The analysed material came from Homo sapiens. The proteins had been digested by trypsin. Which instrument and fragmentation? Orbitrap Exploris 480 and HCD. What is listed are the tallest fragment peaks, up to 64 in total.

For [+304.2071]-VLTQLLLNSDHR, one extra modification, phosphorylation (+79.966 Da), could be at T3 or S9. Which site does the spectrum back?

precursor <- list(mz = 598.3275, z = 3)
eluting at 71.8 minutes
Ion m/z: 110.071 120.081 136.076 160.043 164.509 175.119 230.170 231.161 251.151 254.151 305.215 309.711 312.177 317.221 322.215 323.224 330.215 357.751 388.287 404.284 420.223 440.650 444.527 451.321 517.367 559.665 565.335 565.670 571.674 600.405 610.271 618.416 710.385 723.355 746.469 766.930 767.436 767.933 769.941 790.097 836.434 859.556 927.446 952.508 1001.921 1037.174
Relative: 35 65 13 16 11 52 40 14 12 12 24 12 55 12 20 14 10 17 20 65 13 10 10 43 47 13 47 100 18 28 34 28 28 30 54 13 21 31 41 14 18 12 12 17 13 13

The assignment to S9 agrees with b3 at 618.416, b4 at 746.469 and b5 at 859.556, while the assignment to T3 does not. It sits on S9: [+304.2071]-VLTQLLLNS[+79.9663]DHR.

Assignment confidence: high
Fragment ions:
175.119: y1
312.177: y2
404.284: b1
517.367: b2
618.416: b3
746.469: b4
859.556: b5
610.271: y5-H3PO4
723.355: y6-H3PO4
836.434: y7-H3PO4
600.405: b3-H2O
565.670: parent-H3PO4(3+)
110.071: imm H
305.215: intact tag